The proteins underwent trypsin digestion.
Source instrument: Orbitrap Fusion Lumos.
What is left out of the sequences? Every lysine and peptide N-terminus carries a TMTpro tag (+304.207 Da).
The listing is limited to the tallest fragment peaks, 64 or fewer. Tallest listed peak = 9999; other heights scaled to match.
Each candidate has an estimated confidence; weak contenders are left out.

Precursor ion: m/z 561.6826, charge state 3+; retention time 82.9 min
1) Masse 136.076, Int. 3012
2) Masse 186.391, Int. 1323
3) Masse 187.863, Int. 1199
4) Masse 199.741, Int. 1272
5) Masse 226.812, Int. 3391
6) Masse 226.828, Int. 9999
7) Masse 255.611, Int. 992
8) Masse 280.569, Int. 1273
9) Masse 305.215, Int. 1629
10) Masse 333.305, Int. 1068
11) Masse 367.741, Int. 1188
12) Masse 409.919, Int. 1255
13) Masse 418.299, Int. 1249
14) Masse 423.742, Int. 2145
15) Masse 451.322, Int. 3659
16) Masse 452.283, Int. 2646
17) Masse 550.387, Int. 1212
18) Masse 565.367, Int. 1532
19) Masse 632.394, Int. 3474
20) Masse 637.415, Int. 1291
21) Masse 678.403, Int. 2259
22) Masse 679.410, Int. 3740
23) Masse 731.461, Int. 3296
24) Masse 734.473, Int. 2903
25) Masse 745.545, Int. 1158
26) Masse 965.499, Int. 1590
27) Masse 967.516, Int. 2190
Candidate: VDLVFAPSVK
Assignment confidence: 99%
Molecular formula: C67[13C]14H133N13[15N]4O20 | Theoretical neutral mass: 1682.0264 Da | Intensity explained: 30% | Observed mass: 1682.026 Da | Residues whose order the peaks leave open: V1-L3, F5-A6
Ions assigned:
whole tag 305.215
y4^2 367.741
y1 451.322
y2 550.387
b3 632.394
y3 637.415
b4 731.461
y4 734.473